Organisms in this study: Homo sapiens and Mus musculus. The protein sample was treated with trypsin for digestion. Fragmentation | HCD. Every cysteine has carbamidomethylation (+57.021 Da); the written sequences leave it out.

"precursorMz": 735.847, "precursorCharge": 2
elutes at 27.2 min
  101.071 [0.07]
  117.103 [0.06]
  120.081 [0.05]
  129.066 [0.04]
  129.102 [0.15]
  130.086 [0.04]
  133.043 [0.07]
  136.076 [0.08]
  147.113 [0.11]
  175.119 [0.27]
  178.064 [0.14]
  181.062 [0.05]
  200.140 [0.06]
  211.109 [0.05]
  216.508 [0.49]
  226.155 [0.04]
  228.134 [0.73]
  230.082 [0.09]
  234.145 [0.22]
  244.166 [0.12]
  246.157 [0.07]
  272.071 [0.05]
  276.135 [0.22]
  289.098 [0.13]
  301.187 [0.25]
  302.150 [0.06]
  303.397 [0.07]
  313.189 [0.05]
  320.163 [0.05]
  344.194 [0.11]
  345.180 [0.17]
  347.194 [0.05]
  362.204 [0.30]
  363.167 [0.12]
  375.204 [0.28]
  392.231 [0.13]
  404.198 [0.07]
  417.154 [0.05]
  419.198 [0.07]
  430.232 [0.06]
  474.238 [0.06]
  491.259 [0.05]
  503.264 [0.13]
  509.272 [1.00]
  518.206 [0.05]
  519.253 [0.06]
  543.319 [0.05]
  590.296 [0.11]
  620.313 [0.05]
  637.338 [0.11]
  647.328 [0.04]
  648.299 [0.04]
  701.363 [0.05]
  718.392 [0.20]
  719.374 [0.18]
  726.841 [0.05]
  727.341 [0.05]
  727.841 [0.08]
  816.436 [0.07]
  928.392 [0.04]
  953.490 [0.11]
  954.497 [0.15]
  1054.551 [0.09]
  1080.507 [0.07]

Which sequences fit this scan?
CQQTHCIIEGPK
Assignment confidence: 99%

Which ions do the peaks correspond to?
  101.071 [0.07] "Imm-Q"
  117.103 [0.06] "n/a"
  120.081 [0.05] "n/a"
  129.066 [0.04] "n/a"
  129.102 [0.15] "y1-18"
  130.086 [0.04] "y1-17"
  133.043 [0.07] "a1"
  136.076 [0.08] "n/a"
  147.113 [0.11] "y1"
  175.119 [0.27] "n/a"
  178.064 [0.14] "n/a"
  181.062 [0.05] "n/a"
  200.140 [0.06] "n/a"
  211.109 [0.05] "n/a"
  216.508 [0.49] "n/a"
  226.155 [0.04] "y2-18"
  228.134 [0.73] "n/a"
  230.082 [0.09] "n/a"
  234.145 [0.22] "n/a"
  244.166 [0.12] "y2"
  246.157 [0.07] "n/a"
  272.071 [0.05] "b2-17"
  276.135 [0.22] "n/a"
  289.098 [0.13] "b2"
  301.187 [0.25] "y3"
  302.150 [0.06] "n/a"
  303.397 [0.07] "n/a"
  313.189 [0.05] "n/a"
  320.163 [0.05] "n/a"
  344.194 [0.11] "n/a"
  345.180 [0.17] "n/a"
  347.194 [0.05] "n/a"
  362.204 [0.30] "n/a"
  363.167 [0.12] "n/a"
  375.204 [0.28] "n/a"
  392.231 [0.13] "n/a"
  404.198 [0.07] "n/a"
  417.154 [0.05] "b3"
  419.198 [0.07] "n/a"
  430.232 [0.06] "y4"
  474.238 [0.06] "n/a"
  491.259 [0.05] "n/a"
  503.264 [0.13] "n/a"
  509.272 [1.00] "n/a"
  518.206 [0.05] "b4"
  519.253 [0.06] "y9-17^2"
  543.319 [0.05] "y5"
  590.296 [0.11] "n/a"
  620.313 [0.05] "n/a"
  637.338 [0.11] "n/a"
  647.328 [0.04] "y11-17^2"
  648.299 [0.04] "n/a"
  701.363 [0.05] "n/a"
  718.392 [0.20] "n/a"
  719.374 [0.18] "n/a"
  726.841 [0.05] "precursor-18^2"
  727.341 [0.05] "precursor-17^2"
  727.841 [0.08] "precursor-17^2 iso1"
  816.436 [0.07] "y7"
  928.392 [0.04] "b7"
  953.490 [0.11] "y8"
  954.497 [0.15] "n/a"
  1054.551 [0.09] "y9"
  1080.507 [0.07] "n/a"